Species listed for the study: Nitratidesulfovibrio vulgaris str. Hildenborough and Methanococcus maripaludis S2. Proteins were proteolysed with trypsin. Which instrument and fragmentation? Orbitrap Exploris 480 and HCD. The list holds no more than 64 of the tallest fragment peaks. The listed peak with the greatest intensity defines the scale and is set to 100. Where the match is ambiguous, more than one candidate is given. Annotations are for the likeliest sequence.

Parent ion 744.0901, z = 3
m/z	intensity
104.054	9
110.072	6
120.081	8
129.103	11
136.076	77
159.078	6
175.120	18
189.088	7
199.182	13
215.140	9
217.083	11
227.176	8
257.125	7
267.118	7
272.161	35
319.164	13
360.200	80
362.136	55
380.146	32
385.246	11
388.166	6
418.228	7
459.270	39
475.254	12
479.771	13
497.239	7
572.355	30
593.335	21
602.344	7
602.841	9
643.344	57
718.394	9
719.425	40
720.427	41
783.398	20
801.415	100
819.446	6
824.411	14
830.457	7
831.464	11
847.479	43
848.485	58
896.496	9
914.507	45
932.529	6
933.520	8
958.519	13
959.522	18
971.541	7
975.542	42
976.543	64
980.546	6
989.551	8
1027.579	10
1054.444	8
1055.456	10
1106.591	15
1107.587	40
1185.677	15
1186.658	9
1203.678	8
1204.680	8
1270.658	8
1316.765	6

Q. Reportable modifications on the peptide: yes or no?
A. Modifications to report: none.

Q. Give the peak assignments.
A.
120.081  Imm-F
129.103  y1-H2O
159.078  b2
272.161  b3
319.164  y3
385.246  b4
418.228  y4
475.254  y5
497.239  int PAGVGD
593.335  b12-H2O²⁺
602.344  b12²⁺
602.841  b12²⁺ iso1
643.344  y7
783.398  y9-H2O
801.415  y9
896.496  y10-H2O
914.507  y10
932.529  b9
971.541  b10-H2O
976.543  b21-NH3²⁺
989.551  b10
1027.579  y11
1185.677  b12-H2O
1186.658  b12-NH3
1203.678  b12
1204.680  b12 iso1
1316.765  b13

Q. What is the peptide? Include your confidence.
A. TGIITFKGNGLTLLGTPAGVGDK
Probability: 99%
Close rivals: none found
Probable second peptide in the scan: DTYMQQFLVGQR, 2+, precursor 743.37. Ions: y1 175.120, b2 217.083, y3 360.200, b3 380.146, y4 459.270, y5 572.355, y6 719.425, y7 847.479, y8 975.542, y9 1106.591